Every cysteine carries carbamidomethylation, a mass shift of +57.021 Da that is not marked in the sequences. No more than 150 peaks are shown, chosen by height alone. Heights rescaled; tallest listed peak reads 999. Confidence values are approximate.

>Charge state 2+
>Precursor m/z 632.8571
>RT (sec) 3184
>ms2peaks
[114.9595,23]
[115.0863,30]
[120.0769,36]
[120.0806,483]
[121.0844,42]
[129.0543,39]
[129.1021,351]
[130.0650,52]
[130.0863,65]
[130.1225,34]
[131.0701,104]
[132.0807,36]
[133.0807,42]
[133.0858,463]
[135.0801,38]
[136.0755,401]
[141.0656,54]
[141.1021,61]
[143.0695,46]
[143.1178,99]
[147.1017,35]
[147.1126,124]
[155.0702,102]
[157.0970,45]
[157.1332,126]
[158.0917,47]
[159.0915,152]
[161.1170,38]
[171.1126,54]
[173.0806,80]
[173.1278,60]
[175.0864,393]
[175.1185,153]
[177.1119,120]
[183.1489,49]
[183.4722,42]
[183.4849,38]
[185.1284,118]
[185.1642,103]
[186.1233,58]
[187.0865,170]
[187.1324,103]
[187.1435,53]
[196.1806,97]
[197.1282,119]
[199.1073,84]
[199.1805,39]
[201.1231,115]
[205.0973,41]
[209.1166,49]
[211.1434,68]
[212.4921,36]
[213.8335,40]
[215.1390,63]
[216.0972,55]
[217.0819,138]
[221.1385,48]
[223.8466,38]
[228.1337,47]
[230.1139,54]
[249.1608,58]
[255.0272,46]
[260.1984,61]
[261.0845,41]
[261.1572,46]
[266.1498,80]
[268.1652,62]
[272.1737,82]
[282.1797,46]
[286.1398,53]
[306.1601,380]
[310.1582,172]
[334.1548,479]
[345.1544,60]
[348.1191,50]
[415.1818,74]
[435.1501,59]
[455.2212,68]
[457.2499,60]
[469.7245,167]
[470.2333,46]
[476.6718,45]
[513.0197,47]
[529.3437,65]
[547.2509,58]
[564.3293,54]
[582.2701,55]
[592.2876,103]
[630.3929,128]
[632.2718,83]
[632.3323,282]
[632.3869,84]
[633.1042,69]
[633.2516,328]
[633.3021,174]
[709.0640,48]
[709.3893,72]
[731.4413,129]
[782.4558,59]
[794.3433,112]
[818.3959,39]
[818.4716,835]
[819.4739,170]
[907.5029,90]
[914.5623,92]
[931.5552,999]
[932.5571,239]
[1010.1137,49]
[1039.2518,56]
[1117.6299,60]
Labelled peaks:
ion	m/z
y1 +R	175.1185
y4 +ILQ	529.3437
y5 +T	630.3929
y6 +T	731.4413
y7 +S	818.4716
y8 +I	931.5552
y9 +W	1117.6299
b2 +FW	334.1548
y1-17	158.0917
a2	306.1601
immonium F	120.0806
immonium W	159.0915
immonium F M+1	121.0844
y7 M+1	819.4739
y8 M+1	932.5571
Top hit: FWISTTILQR [secure, 99%]
Monoisotopic mass: 1263.6976 Da | Matched intensity: 34% | Bond coverage: 7 of 9 | Observed mass: 1263.700 Da

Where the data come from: In terms of species, the sample is from Drosophila melanogaster. TurboID proximity labeling in Drosophila ovaries was used to map the proximal proteome of the piRNA biogenesis endoribonuclease Zucchini (Zuc). Biotinylated peptides from ovaries expressing Zuc-TurboID were compared with a control TurboID construct, here a nuclear export signal (NES) TurboID. Recorded for this sample: material: ovary; extract: streptavidin-enriched biotinylated peptides. Digestion: trypsin. Mass spectrometer: Orbitrap Eclipse. Fragmentation method: HCD.